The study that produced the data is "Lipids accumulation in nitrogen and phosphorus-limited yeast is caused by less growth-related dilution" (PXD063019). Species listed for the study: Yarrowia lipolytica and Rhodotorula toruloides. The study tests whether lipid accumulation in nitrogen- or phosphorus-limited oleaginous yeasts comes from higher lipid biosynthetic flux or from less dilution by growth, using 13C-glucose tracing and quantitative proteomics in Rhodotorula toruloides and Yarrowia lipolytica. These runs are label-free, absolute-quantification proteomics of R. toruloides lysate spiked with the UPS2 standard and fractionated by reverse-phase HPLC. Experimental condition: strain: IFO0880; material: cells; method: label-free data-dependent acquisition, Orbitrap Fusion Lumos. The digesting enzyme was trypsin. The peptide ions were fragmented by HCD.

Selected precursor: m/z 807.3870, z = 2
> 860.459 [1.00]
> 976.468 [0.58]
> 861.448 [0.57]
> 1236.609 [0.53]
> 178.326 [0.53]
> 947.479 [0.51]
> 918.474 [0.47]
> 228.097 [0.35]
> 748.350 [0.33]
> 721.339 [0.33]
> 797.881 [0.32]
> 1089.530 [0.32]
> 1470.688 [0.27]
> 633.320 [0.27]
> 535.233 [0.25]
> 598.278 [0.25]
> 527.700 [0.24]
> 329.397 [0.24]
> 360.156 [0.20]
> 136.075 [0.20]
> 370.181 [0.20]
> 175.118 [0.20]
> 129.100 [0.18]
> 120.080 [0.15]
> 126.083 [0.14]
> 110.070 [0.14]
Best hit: FTEFLDLDAGSEAAK
Certainty: fairly confident, 90%
PTMs: none | Monoisotopic mass: 1612.7621 Da | Mass error: -1.6 ppm | Intensity explained: 34% | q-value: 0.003 | Observed mass: 1612.759 Da
Interpreted peaks: 976.468 [y10]; 861.448 [y9]; 1236.609 [y12]; 748.350 [y8]; 1089.530 [y11]; 633.320 [y7]; 360.156 [b3-H2O]; 120.080 [imm. F]